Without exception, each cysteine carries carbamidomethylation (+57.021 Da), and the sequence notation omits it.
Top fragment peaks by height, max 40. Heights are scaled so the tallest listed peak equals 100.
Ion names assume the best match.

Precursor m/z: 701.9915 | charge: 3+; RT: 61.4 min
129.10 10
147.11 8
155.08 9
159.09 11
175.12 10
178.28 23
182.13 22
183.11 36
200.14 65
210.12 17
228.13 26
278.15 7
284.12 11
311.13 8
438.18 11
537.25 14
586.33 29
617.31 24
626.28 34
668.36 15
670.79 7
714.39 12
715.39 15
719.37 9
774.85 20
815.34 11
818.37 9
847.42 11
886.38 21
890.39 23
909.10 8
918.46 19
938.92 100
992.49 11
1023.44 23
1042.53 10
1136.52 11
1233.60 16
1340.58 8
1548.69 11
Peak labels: 147.11 is y1, 278.15 is y2, 438.18 is y3, 537.25 is y4, 815.34 is y6, 886.38 is y7, 1023.44 is y8, 1136.52 is y9, 1548.69 is y12, 774.85 is y12++, 818.37 is y13++, 890.39 is y15++, 938.92 is y16++, 626.28 is y16+++, 228.13 is b2, 129.10 is y1-H2O, 210.12 is b2-H2O, 200.14 is a2, 155.08 is PG internal, 159.09 is immonium W
Peptide: QVPGSSPEWLHAYDVCMK 0.99
Elemental formula: C93H138N24O28S2
Monoisotopic mass: 2102.9554 Da
Intensity explained: 59%
Cleavages seen: 12 of 17
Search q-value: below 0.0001
Precursor neutral mass: 2102.953 Da
Order not shown by the fragments: Q1-V2, G4-S5, P7-W9, Y13-D14

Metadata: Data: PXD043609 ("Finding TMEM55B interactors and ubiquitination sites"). Sample from Homo sapiens. The study asks how the lysosomal protein TMEM55B coordinates cellular responses to oxidative stress. GFP-tagged TMEM55B (wild type or the PPXY-motif mutant P66A) was immunoprecipitated from U2OS cells treated with or without sodium arsenite, and the interactors and ubiquitination sites of TMEM55B were identified by mass spectrometry. Sample details: strain: U2OS; material: cells; genotype: overexpression of TMEM55B-GFP; extract: GFP immunoprecipitation, gel bands. Enzymatic digestion was performed using trypsin. Fragmentation was carried out by HCD, with Orbitrap Fusion Lumos as the instrument.